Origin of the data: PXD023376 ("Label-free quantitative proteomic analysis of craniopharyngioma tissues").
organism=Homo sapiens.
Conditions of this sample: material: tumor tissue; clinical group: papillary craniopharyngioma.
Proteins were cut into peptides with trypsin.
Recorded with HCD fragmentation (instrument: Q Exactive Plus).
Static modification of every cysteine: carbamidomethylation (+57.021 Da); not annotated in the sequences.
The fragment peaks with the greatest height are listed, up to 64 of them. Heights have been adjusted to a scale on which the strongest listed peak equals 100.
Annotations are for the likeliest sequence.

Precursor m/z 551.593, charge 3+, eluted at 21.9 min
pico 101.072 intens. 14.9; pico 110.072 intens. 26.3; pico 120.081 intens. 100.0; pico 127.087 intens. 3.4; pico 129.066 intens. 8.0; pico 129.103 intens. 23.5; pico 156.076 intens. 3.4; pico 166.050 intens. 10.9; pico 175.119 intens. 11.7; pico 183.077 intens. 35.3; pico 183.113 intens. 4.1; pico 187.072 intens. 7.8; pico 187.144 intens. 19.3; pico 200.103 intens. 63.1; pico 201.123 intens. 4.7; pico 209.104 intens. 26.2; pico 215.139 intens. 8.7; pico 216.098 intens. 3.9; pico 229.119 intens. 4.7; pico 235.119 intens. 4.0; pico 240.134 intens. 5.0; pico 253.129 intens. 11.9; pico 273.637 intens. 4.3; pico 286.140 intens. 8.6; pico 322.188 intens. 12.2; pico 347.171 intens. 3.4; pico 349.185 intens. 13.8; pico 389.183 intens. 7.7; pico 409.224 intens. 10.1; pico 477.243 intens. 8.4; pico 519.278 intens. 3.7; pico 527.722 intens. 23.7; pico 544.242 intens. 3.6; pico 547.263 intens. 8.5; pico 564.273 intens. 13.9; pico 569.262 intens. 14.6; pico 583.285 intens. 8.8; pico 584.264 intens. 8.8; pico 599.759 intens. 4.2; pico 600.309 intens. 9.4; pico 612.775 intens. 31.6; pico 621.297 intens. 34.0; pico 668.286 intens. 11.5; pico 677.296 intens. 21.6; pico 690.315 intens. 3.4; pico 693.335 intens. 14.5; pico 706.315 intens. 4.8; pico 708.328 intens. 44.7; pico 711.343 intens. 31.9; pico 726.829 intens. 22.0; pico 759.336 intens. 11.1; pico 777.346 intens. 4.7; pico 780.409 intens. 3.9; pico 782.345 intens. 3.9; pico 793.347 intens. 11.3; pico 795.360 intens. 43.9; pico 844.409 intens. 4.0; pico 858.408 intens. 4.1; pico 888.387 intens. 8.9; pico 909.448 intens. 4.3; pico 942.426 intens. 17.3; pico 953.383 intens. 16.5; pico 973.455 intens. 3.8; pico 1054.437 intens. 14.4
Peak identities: 175.12 -> y1 +R | 349.19 -> y3 +SS | 477.24 -> y4 +Q | 564.27 -> y5 +S | 621.30 -> y6 +G | 708.33 -> y7 +S | 795.36 -> y8 +S | 942.43 -> y9 +F | 209.10 -> b2 +AH | 322.19 -> b3 +L | 409.22 -> b4 +S | 583.29 -> b6 +SS | 711.34 -> b7 +Q | 858.41 -> b8 +F | 273.64 -> y5-H2O++ | 690.32 -> y7-H2O | 777.35 -> y8-H2O | 389.18 -> y8-H2O++ | 693.34 -> b7-H2O | 347.17 -> b7-H2O++ | 183.11 -> LS-H2O internal | 201.12 -> LS internal | 216.10 -> SQ internal | 101.07 -> imm(Q) | 110.07 -> imm(H) | 120.08 -> imm(F)
What it could be:
* AHLSSSQFSSGSQSSR | 99%
Bonds covered: 12 of 15
Organism: Homo sapiens
Termini: one end was not made by the enzyme
Order not shown by the fragments: A1-H2